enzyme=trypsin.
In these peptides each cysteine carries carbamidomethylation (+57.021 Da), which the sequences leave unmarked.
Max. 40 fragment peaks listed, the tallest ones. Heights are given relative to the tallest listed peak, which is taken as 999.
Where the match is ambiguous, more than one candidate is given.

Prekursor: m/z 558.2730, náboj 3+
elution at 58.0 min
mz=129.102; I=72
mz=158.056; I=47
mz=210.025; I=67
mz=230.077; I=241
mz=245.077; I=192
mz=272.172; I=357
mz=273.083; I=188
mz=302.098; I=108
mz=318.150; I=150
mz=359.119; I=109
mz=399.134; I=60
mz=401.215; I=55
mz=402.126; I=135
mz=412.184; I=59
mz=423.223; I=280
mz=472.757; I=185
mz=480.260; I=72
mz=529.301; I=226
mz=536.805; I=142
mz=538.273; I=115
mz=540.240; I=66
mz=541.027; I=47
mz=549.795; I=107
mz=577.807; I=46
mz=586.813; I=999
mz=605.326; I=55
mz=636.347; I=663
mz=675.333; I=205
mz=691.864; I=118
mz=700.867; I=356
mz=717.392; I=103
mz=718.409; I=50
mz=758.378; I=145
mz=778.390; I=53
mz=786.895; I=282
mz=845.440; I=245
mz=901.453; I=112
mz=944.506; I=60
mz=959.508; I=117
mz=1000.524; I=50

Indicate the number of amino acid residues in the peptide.
15 residues long.

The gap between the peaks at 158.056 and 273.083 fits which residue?
The observed gap, 115.027, agrees with the residue mass of aspartate (D), 115.027.

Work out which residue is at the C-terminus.
Arginine [R].

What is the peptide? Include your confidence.
1. [+43.0058]-GGDEVDLVGLHHEPR | good

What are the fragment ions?
586.813 y10++ | 636.347 y11++ | 272.172 y2 | 700.867 y12++ | 786.895 y14++ | 423.223 y7++ | 845.440 y7 | 529.301 y9++ | 675.333 y5 | 245.077 internal DE | 273.083 b3 | 472.757 y8++ | 758.378 y13++ | 402.126 b4 | 691.864 y12-H2O++ | 538.273 y4 | 302.098 internal GDE | 944.506 y8 | 401.215 y3 | 158.056 b2 | 577.807 y10-H2O++

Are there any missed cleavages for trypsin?
It has none.

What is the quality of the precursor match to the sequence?
m/z calculated: 558.2728. Resulting error: +0.4 ppm.